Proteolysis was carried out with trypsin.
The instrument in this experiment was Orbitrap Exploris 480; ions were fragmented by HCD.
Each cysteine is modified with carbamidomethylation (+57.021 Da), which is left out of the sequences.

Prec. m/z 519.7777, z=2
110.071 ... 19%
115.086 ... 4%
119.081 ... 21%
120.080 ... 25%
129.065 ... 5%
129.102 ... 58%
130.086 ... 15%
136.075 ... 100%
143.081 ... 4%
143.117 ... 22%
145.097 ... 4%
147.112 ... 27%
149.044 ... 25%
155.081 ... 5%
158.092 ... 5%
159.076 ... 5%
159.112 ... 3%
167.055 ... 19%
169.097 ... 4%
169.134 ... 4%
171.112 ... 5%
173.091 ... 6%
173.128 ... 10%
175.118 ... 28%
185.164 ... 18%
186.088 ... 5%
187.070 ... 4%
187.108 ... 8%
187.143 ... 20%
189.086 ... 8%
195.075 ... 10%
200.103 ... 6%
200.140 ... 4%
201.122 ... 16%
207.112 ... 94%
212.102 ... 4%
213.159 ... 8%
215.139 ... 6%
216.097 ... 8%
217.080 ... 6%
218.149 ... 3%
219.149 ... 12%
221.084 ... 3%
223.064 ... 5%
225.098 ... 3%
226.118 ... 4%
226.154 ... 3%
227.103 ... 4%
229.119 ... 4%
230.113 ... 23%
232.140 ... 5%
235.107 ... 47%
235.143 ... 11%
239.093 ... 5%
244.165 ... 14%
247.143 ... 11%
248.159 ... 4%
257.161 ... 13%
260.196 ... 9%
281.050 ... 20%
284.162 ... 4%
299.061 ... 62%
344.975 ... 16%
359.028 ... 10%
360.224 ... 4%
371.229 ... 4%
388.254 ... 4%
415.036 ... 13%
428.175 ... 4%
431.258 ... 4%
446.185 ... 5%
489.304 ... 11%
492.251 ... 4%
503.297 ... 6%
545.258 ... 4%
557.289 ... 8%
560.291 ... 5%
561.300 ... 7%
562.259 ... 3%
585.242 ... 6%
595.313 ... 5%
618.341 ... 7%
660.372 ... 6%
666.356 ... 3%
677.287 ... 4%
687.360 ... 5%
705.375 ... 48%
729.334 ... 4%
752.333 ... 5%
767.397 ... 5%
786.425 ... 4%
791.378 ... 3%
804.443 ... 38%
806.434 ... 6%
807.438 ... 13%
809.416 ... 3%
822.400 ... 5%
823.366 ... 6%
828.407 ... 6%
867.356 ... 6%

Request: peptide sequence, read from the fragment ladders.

With a charge of 2+, the precursor at m/z 519.7777 amounts to 1037.541 Da as a neutral molecule.

y series, reading in from the C-terminus, initial value water plus a proton (19.018):
y1 147.112: +128.094 = K
y2 260.196: +113.084 = L/I
y3 388.254: +128.058 = Q
y4 489.304: +101.050 = T
y5 618.341: +129.037 = E
y6 705.375: +87.034 = S
y7 804.443: +99.068 = V
Step from the last y ion to MH+: 234.11 = a gap that fits A + Y, or F + S, or H + P (order open)

The steps fix [234.11 Da]VSETQLK, where a mass stands for residues that they leave open. L = Leu or Ile.

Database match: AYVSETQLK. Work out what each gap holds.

AY weighs 234.100, for the gap of 234.11.
The whole peptide comes to 1037.539 Da, against 1037.541 measured.

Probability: 0.99
Peak assignments: 129.102 -> y1-H2O; 130.086 -> y1-NH3; 136.075 -> imm(Y); 147.112 -> y1; 207.112 -> a2; 235.107 -> b2; 260.196 -> y2; 371.229 -> y3-NH3; 388.254 -> y3; 446.185 -> internal SETQ; 489.304 -> y4; 618.341 -> y5; 687.360 -> y6-H2O; 705.375 -> y6; 804.443 -> y7